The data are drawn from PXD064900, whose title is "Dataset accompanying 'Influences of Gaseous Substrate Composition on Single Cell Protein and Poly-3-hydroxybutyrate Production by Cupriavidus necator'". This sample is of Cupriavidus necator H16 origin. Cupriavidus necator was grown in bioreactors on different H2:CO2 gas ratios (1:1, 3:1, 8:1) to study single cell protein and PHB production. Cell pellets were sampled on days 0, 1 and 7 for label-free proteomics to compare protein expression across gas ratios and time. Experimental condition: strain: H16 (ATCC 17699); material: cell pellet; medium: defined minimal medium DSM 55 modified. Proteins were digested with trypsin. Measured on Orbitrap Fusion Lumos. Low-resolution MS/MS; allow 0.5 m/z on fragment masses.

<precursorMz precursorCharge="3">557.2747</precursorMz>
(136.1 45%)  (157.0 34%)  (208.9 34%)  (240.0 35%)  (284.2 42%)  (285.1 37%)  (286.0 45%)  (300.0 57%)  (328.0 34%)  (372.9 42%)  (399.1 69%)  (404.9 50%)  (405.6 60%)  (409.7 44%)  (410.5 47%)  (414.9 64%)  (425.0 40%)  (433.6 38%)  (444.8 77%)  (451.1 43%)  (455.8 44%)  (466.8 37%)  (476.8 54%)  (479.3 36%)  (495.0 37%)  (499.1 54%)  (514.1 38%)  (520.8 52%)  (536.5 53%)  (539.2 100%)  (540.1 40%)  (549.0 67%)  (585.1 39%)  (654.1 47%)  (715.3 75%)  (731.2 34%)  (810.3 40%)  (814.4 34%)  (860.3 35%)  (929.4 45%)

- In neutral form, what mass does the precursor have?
  Take the m/z, subtract 1.00728, multiply what remains by 3, and you get 1668.802 Da.

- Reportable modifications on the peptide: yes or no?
  The answer is no.

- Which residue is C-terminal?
  Arginine [R].

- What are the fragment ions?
  405.6	y7++
451.1	b4
479.3	b8++
731.2	y12++
810.3	y7
860.3	b7

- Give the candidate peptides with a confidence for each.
  1) HAEIFFDPQTHTAR | 99%

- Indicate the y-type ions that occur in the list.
  y7 and y12.